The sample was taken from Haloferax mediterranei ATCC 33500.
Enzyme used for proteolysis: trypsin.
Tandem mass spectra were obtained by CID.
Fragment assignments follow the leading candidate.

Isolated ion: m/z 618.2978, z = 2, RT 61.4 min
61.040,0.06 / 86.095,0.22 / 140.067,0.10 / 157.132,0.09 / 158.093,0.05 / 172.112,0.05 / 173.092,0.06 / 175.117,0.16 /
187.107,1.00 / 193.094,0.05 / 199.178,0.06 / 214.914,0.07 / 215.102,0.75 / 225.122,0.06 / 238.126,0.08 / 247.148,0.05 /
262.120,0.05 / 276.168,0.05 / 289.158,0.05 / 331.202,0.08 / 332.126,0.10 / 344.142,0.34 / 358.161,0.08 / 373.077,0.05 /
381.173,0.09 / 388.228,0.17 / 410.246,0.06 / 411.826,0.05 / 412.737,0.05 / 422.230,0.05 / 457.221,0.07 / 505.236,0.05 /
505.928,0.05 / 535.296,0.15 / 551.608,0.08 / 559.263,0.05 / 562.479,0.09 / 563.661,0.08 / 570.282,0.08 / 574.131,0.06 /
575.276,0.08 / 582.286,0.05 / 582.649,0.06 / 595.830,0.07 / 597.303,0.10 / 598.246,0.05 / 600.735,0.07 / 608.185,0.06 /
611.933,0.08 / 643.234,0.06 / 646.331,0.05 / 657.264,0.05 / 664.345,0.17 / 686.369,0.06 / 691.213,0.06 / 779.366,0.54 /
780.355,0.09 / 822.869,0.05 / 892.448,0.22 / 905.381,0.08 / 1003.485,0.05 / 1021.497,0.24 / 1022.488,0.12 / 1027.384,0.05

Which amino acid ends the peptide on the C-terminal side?
Arginine, i.e. R.

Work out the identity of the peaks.
y1 175.117
y3 331.202
y4 388.228
y5 535.296
y6 664.345
y7 779.366
y8 892.448
y9 1021.497
b2 215.102
b3 344.142
b4 457.221
b8 905.381
y1-NH3 158.093
y6-H2O 646.331
y7-H2O^2 381.173
y9-H2O 1003.485
a2 187.107
int ELD 358.161
immonium L/I 86.095

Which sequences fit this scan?
DVELDEFGGVR
ID confidence: 0.99

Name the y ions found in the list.
y1, y3, y4, y5, y6, y7, y8 and y9.

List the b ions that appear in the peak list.
b2, b3, b4 and b8.

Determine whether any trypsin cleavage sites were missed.
Zero.

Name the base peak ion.
The peak at m/z 187.107 belongs to a2, i.e. the first 2 residues (DV), charge 1+, minus CO.